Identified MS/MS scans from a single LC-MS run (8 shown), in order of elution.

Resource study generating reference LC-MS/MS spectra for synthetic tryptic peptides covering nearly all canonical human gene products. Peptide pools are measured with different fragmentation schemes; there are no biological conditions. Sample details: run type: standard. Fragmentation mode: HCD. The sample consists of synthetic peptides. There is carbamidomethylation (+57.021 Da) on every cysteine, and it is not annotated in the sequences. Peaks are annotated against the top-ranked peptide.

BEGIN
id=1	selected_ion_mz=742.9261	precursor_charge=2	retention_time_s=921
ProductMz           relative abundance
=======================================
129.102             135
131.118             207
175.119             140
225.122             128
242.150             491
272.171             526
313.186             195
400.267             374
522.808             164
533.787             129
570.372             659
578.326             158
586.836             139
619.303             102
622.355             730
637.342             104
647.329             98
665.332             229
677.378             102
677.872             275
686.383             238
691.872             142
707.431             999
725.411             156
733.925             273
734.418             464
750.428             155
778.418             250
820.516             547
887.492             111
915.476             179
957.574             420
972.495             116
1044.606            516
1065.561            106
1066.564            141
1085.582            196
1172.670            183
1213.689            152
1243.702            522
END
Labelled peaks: {"y1": 175.12, "y2": 272.17, "y3": 400.27, "y5": 570.37, "y6": 707.43, "y7": 820.52, "y8": 957.57, "y9": 1044.61, "y9^2": 522.81, "y10": 1172.67, "y10^2": 586.84, "y11": 1243.70, "y11^2": 622.36, "y12^2": 686.38, "b2": 242.15, "b3": 313.19, "b6": 665.33, "b7": 778.42, "b8": 915.48, "b9": 972.50, "b10": 1085.58, "b11": 1213.69, "y10-17^2": 578.33, "y12-18^2": 677.38, "y12-17^2": 677.87, "b2-17": 225.12, "b6-18": 647.33, "a6": 637.34, "a7": 750.43, "prec-18^2": 733.93, "prec-17^2": 734.42}
What it could be:
* LQAQSHLHGIKPR (prob. 0.99)
Modified residues: none; Intensity explained: 89%; Stretches of unproven order: none

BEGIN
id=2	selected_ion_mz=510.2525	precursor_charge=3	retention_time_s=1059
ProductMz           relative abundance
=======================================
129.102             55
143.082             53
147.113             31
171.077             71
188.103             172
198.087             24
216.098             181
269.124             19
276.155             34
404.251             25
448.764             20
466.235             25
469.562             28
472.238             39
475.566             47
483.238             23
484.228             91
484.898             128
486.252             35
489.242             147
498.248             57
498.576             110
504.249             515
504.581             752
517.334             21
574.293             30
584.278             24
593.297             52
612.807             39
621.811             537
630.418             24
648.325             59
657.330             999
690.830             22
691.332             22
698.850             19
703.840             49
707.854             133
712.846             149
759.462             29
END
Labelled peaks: {"y1": 147.11, "y2": 276.16, "y3": 404.25, "y4": 517.33, "y5": 630.42, "y6": 759.46, "y7^2": 448.76, "y9^2": 593.30, "y10^2": 621.81, "y11^2": 657.33, "y12^2": 707.85, "y12^3": 472.24, "b2": 216.10, "y1-18": 129.10, "y10-18^2": 612.81, "y11-18^2": 648.33, "y12-18^2": 698.85, "b2-18": 198.09, "b3-18": 269.12, "a2": 188.10, "prec-18^3": 504.25, "prec-17^3": 504.58}
What it could be:
* NTAGCEHELLKEK (prob. 0.99)
Modified residues: only the fixed ones; Intensity explained: 77%; Stretches of unproven order: C5-E6

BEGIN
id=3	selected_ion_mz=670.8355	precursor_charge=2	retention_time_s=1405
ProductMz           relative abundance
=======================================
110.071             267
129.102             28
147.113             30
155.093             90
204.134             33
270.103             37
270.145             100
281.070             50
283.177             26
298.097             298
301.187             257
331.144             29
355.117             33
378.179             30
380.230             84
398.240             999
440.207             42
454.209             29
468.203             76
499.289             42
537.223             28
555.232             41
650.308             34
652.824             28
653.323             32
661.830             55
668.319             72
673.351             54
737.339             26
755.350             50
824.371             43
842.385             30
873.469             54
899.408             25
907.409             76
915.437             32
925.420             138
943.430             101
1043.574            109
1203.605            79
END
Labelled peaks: {"y1": 147.11, "y2": 204.13, "y3": 301.19, "y4": 398.24, "y5": 499.29, "y7": 673.35, "y9": 873.47, "y11": 1043.57, "y12": 1203.61, "b2": 298.10, "b3": 355.12, "b4": 468.20, "b5": 555.23, "b6": 668.32, "b7": 755.35, "b7^2": 378.18, "b8": 842.39, "b9": 943.43, "y1-18": 129.10, "y3-18": 283.18, "y4-18": 380.23, "b5-18": 537.22, "b6-18": 650.31, "b7-18": 737.34, "b8-18": 824.37, "b9-18": 925.42, "a2": 270.10, "a4": 440.21, "a9": 915.44, "prec-18^2": 661.83, "internal CGL": 331.14, "imm(H)": 110.07}
What it could be:
* HCGLSLSSTPPGK (prob. 0.99)
Modified residues: only the fixed ones; Intensity explained: 88%; Stretches of unproven order: none

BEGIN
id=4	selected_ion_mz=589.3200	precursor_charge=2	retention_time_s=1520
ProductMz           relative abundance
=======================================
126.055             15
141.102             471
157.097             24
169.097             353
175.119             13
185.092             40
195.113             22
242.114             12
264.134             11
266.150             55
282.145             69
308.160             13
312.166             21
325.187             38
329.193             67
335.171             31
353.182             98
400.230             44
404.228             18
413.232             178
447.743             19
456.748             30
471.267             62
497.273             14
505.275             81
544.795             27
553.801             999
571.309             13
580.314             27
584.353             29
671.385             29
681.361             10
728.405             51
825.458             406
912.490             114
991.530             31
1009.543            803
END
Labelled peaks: {"y1": 175.12, "y3": 329.19, "y4": 400.23, "y5": 471.27, "y6": 584.35, "y7": 671.39, "y8": 728.41, "y9": 825.46, "y9^2": 413.23, "y10": 912.49, "y10^2": 456.75, "y11": 1009.54, "y11^2": 505.28, "y12^2": 553.80, "b2": 169.10, "b3": 266.15, "b4": 353.18, "y3-17": 312.17, "y9-18^2": 404.23, "y10-18^2": 447.74, "y11-18": 991.53, "y12-18^2": 544.80, "b4-18": 335.17, "a2": 141.10, "a4": 325.19, "prec-18^2": 580.31, "internal PS-28": 157.10, "internal PS": 185.09, "internal PP": 195.11, "internal SPG": 242.11, "internal PPS-18": 264.13, "internal PPS": 282.15, "internal PGSLAA": 497.27}
What it could be:
* APPSPGSLAAPGR (prob. 0.99)
Modified residues: none; Intensity explained: 99%; Stretches of unproven order: P11-G12

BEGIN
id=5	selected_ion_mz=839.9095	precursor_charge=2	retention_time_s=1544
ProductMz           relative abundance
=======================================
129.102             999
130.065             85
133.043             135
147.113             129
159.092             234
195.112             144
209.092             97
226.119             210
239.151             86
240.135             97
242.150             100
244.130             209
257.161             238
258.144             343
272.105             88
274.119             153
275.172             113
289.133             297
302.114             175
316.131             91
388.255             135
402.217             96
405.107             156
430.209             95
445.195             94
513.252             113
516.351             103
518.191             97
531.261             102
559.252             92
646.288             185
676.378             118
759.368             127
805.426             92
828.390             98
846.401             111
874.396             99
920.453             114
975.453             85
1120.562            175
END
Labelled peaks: {"y1": 147.11, "y2": 275.17, "y3": 388.26, "y4": 516.35, "y5": 676.38, "y6": 805.43, "y7": 920.45, "y9": 1120.56, "b2": 244.13, "b3": 430.21, "b4": 559.25, "b5": 646.29, "b6": 759.37, "b7": 874.40, "y1-18": 129.10, "y2-18": 257.16, "y2-17": 258.14, "b2-18": 226.12, "a3": 402.22, "a4": 531.26, "a7": 846.40, "internal LQ": 242.15, "internal DW-28": 274.12, "internal CK": 289.13, "internal DW": 302.11, "internal WE": 316.13, "internal DEC": 405.11, "internal ESLD": 445.20, "internal DWES": 518.19, "imm(C(cam))": 133.04, "imm(W)": 159.09}
What it could be:
* KDWESLDECKLQK (prob. 0.99)
Modified residues: only the fixed ones; Intensity explained: 86%; Stretches of unproven order: K1-D2

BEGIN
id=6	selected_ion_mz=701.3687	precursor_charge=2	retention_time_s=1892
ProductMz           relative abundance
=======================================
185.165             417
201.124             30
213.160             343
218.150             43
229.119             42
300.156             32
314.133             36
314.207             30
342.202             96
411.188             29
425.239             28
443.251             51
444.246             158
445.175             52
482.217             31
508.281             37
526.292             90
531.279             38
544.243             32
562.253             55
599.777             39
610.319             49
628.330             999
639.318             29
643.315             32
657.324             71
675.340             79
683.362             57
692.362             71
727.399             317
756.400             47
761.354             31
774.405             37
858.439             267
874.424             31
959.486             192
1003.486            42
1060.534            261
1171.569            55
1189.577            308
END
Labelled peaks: {"y2": 218.15, "y4": 444.25, "y5": 531.28, "y6": 628.33, "y7": 727.40, "y8": 858.44, "y9": 959.49, "y10": 1060.53, "y11": 1189.58, "b2": 213.16, "b3": 342.20, "b4": 443.25, "b6": 675.34, "b7": 774.41, "y2-17": 201.12, "y6-18": 610.32, "y11-18": 1171.57, "b4-18": 425.24, "b5-18": 526.29, "b6-18": 657.32, "b7-18": 756.40, "a2": 185.17, "a3": 314.21, "prec-18^2": 692.36, "internal VE": 229.12, "internal SPE": 314.13, "internal PSPE": 411.19}
What it could be:
* LVETTMVPSPEAK (prob. 0.99)
Modified residues: none; Intensity explained: 89%; Stretches of unproven order: L1-V2, P10-E11, A12-K13

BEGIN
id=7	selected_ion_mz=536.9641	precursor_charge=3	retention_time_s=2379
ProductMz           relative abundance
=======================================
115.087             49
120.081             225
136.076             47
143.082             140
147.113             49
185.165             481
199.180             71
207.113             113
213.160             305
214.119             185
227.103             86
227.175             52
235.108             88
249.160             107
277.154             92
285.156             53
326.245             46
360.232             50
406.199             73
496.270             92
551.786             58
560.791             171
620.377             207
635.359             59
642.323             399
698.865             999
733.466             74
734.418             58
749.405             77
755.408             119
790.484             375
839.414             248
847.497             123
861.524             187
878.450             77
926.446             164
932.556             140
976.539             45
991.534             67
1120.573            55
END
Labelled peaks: {"y3": 360.23, "y5": 635.36, "y6": 749.41, "y7": 878.45, "y8": 991.53, "y8^2": 496.27, "y9": 1120.57, "y9^2": 560.79, "y10^2": 642.32, "y11^2": 698.87, "y12^2": 755.41, "b2": 213.16, "b3": 326.25, "y9-18^2": 551.79, "a2": 185.17, "internal IL-28": 199.18, "internal IL": 227.18, "internal LY-28": 249.16, "internal LY": 277.15, "internal LYE": 406.20, "imm(F)": 120.08, "imm(Y)": 136.08}
What it could be:
* VILYELENFQGKR (prob. 0.99)
Modified residues: none; Intensity explained: 61%; Stretches of unproven order: F9-Q10, G11-R13

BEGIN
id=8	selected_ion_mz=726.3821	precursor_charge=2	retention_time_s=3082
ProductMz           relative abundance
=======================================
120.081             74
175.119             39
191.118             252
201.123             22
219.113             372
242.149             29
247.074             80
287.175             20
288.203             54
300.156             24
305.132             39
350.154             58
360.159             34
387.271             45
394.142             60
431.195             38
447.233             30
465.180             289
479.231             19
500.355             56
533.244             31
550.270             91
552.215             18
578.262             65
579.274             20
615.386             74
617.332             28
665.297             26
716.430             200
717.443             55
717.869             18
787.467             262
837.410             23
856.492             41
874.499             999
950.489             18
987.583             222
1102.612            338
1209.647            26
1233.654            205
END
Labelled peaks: {"y1": 175.12, "y2": 288.20, "y3": 387.27, "y4": 500.36, "y5": 615.39, "y6": 716.43, "y7": 787.47, "y8": 874.50, "y9": 987.58, "y10": 1102.61, "y11": 1233.65, "y11^2": 617.33, "b2": 219.11, "b3": 350.15, "b4": 465.18, "b5": 578.26, "b6": 665.30, "y8-18": 856.49, "a2": 191.12, "a5": 550.27, "prec-17^2": 717.87, "internal IS": 201.12, "internal MD": 247.07, "internal MDI": 360.16, "internal FMD": 394.14, "imm(F)": 120.08}
What it could be:
* AFMDISATDLVLR (prob. 0.99)
Modified residues: none; Intensity explained: 91%; Stretches of unproven order: A1-F2